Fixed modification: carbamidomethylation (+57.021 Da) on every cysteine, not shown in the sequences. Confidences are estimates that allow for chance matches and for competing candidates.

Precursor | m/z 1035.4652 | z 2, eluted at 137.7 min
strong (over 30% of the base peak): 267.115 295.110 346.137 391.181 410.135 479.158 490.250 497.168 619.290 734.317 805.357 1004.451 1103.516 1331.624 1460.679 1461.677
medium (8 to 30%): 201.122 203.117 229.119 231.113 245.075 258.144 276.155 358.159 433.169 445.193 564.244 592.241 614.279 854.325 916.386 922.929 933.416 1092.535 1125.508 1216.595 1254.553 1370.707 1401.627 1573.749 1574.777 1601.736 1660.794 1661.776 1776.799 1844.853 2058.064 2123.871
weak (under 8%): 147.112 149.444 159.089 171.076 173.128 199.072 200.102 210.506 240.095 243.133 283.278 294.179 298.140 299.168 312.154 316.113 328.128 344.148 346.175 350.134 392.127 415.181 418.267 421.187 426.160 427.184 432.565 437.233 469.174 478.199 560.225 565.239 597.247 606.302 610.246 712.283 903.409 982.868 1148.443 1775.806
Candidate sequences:
- M(+15.99)FDSIEDIVAQADEVDEK: 0.99
PTMs: oxidation on M1; Elemental formula: C87H136N20O36S; Error: +0.6 ppm; Matched intensity: 76%; Bond coverage: 16 of 17; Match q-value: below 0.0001; Precursor neutral mass: 2068.916 Da; Order not shown by the fragments: M1-F2
Fragment ions: 147.112 y1; 276.155 y2; 391.181 y3; 490.250 y4; 619.290 y5; 734.317 y6; 805.357 y7; 933.416 y8; 1004.451 y9; 1103.516 y10; 1216.595 y11; 1331.624 y12; 1460.679 y13; 1573.749 y14; 1660.794 y15; 1775.806 y16; 295.110 b2; 410.135 b3; 497.168 b4; 610.246 b5; 854.325 b7; 258.144 y2-H2O; 916.386 y8-NH3; 231.113 b2-CH4SO; 346.137 b3-CH4SO; 392.127 b3-H2O; 433.169 b4-CH4SO; 479.158 b4-H2O; 592.241 b5-H2O; 903.409 b8-CH4SO; 267.115 a2; 469.174 a4; 173.128 int SI-CO; 200.102 int AQ; 201.122 int SI; 229.119 int DI; 243.133 int IE; 245.075 int ED; 299.168 int VAQ; 316.113 int ADE; 350.134 int FDS; 358.159 int IED; 415.181 int ADEV; 445.193 int DSIE; 1461.677 y13 13C; 1776.799 y16 13C

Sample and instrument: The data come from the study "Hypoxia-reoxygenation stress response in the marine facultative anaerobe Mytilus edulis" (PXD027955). In terms of species, the sample is from Mytilus edulis. Conditions of this sample: material: digestive gland mitochondria; extract: phosphoprotein enrichment; treatment: hypoxia-reoxygenation (10 min anoxia, 15 min reoxygenation). Proteolysis: trypsin. Acquisition was done on Q Exactive.